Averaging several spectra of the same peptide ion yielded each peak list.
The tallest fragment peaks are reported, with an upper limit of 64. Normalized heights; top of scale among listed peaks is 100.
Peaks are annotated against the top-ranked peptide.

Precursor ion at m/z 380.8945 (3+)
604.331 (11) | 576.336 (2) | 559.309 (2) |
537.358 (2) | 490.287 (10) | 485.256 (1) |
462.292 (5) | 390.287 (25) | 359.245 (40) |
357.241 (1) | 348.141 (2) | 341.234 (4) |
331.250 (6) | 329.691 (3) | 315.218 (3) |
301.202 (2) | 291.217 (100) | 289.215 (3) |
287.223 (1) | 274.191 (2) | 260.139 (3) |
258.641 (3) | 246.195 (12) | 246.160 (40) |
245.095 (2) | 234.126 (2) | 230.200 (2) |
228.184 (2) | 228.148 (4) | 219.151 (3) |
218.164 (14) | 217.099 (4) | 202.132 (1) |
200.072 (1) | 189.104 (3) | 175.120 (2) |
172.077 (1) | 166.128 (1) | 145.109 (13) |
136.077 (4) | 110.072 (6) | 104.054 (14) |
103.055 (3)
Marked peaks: y1 (291.217) | y2 (390.287) | y3 (537.358) | b1 (246.160) | b2 (359.245) | b3 (490.287) | b4 (604.331) | y1-NH3 (274.191) | b2-H2O (341.234) | a1 (218.164) | a2 (331.250) | a3 (462.292) | a4 (576.336) | imm M (104.054) | tag ion (145.109)
Candidate peptides:
#1 [iTRAQ4plex]-TIMNFVK[iTRAQ4plex], high, 99%
Molecular formula: C47[13C]6H89N11[15N]2O12S; Theoretical neutral mass: 1139.6616 Da; Protein: High molecular weight rhoptry protein 2 (RhopH2, C0H571); Residues: 149-155; Residues whose order the peaks leave open: none

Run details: Source species: Plasmodium falciparum. Fragmented using HCD.